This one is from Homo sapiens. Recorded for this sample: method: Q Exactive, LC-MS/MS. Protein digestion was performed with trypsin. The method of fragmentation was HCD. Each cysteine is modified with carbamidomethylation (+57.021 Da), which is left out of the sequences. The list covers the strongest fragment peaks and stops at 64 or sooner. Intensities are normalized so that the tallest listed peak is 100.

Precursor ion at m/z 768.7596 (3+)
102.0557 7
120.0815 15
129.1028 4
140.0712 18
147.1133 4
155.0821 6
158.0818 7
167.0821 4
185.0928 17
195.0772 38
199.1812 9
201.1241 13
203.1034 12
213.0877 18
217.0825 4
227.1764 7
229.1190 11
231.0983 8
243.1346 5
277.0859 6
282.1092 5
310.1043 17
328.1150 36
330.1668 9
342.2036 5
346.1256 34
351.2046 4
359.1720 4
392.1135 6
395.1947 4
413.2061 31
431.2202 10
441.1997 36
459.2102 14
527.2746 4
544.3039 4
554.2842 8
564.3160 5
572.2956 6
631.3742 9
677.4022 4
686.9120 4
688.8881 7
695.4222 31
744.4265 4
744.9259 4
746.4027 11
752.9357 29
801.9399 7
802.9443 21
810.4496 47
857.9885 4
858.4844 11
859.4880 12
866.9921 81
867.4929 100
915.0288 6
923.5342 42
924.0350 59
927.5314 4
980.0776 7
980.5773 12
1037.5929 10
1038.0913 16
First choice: ETDLLLDDSLVSIFGNRRLK
Certainty: strong
Alternatives: nothing close
Bonds covered: 8 of 19
Observed mass: 2303.257 Da
Order taken from the database: E1-T2, S9-L19
Labelled peaks: 867.4929 y15^2+ iso1; 866.9921 y15^2+; 924.0350 y16^2+ iso1; 810.4496 y14^2+; 923.5342 y16^2+; 328.1150 b3-18; 441.1997 b4-18; 346.1256 b3; 695.4222 y12^2+; 752.9357 y13^2+; 213.0877 b2-18; 1038.0913 y18^2+ iso1; 120.0815 imm(F); 459.2102 b4; 201.1241 SL internal; 980.5773 y17^2+ iso1; 203.1034 a2; 229.1190 DL internal; 858.4844 y15-17^2+; 1037.5929 y18^2+; 199.1812 LL-28 internal; 330.1668 TDL internal; 554.2842 b5-18; 231.0983 b2; 801.9399 y14-17^2+; 102.0557 a1; 980.0776 y17^2+; 227.1764 LL internal; 915.0288 y16-17^2+; 572.2956 b5; 342.2036 DLL internal; 686.9120 y12-17^2+; 857.9885 y15-18^2+; 147.1133 y1; 744.9259 y13-17^2+ iso1; 744.4265 y13-17^2+; 217.0825 TD internal; 129.1028 y1-18